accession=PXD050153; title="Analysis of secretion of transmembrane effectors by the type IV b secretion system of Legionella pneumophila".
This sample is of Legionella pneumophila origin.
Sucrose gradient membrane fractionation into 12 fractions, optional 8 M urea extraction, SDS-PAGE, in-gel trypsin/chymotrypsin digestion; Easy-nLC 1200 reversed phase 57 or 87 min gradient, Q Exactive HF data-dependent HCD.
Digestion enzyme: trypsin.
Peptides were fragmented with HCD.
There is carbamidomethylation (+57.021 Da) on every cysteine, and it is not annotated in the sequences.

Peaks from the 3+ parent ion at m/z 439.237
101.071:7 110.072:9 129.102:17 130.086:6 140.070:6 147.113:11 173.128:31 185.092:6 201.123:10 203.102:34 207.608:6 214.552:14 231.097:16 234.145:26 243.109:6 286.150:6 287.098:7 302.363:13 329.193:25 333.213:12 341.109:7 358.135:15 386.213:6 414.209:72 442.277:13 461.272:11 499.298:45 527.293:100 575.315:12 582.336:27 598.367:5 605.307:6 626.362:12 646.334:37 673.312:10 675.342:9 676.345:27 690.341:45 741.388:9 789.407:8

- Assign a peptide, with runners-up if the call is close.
  * REQLVDNGAVSK [very high, 99%]

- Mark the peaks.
  101.071 (imm Q), 129.102 (y1-H2O), 130.086 (y1-NH3), 147.113 (y1), 207.608 (b3^2), 234.145 (y2), 243.109 (NGA internal), 286.150 (b2), 287.098 (DNG internal), 333.213 (y3), 358.135 (DNGA internal), 386.213 (a3), 414.209 (b3), 461.272 (y5), 499.298 (a4), 527.293 (b4), 575.315 (y6), 598.367 (a5), 626.362 (b5), 673.312 (y7-NH3), 690.341 (y7), 741.388 (b6), 789.407 (y8)

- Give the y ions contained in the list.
  y1, y2, y3, y5, y6, y7 and y8.

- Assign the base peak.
  At m/z 527.293 the ion is b4, which denotes the first 4 residues (REQL), charge 1+.

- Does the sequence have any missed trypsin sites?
  missed=1; after R1.